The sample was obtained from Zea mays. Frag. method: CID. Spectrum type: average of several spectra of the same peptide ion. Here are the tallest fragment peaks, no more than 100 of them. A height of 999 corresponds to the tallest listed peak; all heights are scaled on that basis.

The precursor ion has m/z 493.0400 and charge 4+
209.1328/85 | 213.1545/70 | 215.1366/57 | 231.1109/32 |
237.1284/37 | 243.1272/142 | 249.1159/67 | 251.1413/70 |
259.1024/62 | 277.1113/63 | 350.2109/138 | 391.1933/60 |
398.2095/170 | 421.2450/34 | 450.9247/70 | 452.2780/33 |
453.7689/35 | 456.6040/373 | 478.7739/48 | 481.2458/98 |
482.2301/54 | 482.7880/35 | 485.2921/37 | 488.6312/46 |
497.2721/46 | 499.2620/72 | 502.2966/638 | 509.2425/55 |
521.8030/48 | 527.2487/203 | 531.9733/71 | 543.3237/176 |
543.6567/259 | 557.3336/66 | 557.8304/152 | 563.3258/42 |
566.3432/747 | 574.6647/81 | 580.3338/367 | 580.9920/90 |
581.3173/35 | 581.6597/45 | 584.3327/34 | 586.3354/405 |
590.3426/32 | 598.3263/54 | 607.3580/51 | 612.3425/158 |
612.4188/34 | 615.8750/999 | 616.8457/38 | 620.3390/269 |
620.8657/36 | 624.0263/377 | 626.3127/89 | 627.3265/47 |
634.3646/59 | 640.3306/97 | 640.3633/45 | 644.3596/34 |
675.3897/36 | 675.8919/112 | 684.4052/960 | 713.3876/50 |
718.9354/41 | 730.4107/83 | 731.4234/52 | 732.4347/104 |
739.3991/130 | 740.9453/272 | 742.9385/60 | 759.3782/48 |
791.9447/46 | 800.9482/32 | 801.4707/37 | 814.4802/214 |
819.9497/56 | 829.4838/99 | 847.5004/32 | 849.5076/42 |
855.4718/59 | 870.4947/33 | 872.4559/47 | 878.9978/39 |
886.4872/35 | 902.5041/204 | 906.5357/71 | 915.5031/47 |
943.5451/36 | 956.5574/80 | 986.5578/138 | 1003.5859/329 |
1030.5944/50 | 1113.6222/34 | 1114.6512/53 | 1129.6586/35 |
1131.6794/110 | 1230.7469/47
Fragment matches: {"213.1545": "b2", "453.7689": "y9++", "456.6040": "y13+++", "502.2966": "y10++", "543.3237": "y15+++", "543.6567": "y15+++ 13C", "557.3336": "y11-H2O++", "557.8304": "y11-NH3++", "566.3432": "y11++", "584.3327": "b5-H2O", "586.3354": "y16+++", "607.3580": "y12-NH3++", "615.8750": "y12++", "624.0263": "y17+++", "675.3897": "y13-H2O++", "675.8919": "y13-NH3++", "684.4052": "y13++", "732.4347": "y14-NH3++", "739.3991": "b6", "740.9453": "y14++", "814.4802": "y15++", "847.5004": "b16++", "849.5076": "y8", "870.4947": "y16-NH3++", "878.9978": "y16++", "906.5357": "y9", "986.5578": "y10-NH3", "1003.5859": "y10", "1114.6512": "y11-NH3", "1131.6794": "y11", "1230.7469": "y12"}
Call: VLEFLHVKPGKGAAFVRT (firm, 99%)
Modifications: none | Elemental formula: C93H149N25O22 | Matched intensity: 60%